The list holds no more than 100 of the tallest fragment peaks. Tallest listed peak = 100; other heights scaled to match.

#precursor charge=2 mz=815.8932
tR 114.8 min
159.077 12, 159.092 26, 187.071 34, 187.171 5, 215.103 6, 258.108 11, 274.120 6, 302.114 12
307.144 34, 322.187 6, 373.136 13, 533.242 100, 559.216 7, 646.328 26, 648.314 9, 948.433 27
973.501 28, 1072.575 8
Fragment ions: 533.24 = y4, 307.14 = y2, 187.07 = b2, 973.50 = y8, 646.33 = y5, 159.09 = immonium W, 373.14 = b4, 302.11 = internal DW, 159.08 = a2, 258.11 = b3, 1072.58 = y9, 559.22 = b5, 215.10 = internal VD, 274.12 = internal DW-CO
Rank 1: DAADWVDVILPEC(+57.02)K
Match probability: 99%
Calculated mass: 1629.7709 Da; Mass error: +0.6 ppm; Explained intensity: 87%; Bonds covered: 8 of 13; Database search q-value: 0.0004; From protein: SCP domain-containing protein (THAPSDRAFT_20786, B8BQN4); Measured neutral mass: 1629.772 Da

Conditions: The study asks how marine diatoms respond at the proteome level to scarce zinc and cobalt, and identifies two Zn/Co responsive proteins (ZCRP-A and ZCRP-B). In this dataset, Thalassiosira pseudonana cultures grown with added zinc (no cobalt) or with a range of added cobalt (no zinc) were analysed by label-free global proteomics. The protease here was trypsin. Run on Q Exactive.